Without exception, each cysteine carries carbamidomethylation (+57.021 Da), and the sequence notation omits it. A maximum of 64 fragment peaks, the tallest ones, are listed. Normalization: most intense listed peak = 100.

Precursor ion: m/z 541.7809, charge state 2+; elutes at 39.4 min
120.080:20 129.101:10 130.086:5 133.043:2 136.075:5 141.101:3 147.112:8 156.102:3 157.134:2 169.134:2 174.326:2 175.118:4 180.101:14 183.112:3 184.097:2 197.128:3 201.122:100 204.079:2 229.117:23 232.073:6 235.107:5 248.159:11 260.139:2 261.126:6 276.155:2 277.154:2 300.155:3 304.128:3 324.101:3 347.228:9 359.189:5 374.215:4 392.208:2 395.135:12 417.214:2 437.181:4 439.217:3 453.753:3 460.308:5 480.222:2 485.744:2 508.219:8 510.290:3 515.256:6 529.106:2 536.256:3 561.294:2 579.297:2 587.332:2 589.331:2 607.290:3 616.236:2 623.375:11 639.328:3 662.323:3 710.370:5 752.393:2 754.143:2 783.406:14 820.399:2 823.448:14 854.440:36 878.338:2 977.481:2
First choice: DIACYLVTK [confident]
Calculated mass: 1081.5478 Da
Precursor error: -0.5 ppm
Explained intensity: 64%
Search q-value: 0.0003
Labelled peaks: 201.12 = a2+, 854.44 = y7+, 229.12 = b2+, 783.41 = y6+, 395.14 = internal ACY, 248.16 = y2+, 623.38 = y5+, 129.10 = y1-H2O+, 347.23 = y3+, 147.11 = y1+, 508.22 = internal IACY, 232.07 = internal AC, 136.08 = Imm-Y, 460.31 = y4+, 130.09 = y1-NH3+, 437.18 = internal CYL, 324.10 = internal CY, 300.16 = b3+, 392.21 = y6++, 133.04 = Imm-C(cam), 204.08 = internal AC-CO, 277.15 = internal YL

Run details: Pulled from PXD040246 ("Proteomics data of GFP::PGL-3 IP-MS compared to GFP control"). The biological material was derived from Caenorhabditis elegans. Experimental condition: material: embryos; treatment: heat stress (26 °C); extract: GFP-Trap immunoprecipitation. Digest: trypsin. Fragmentation by HCD; spectra measured on Orbitrap Exploris 480.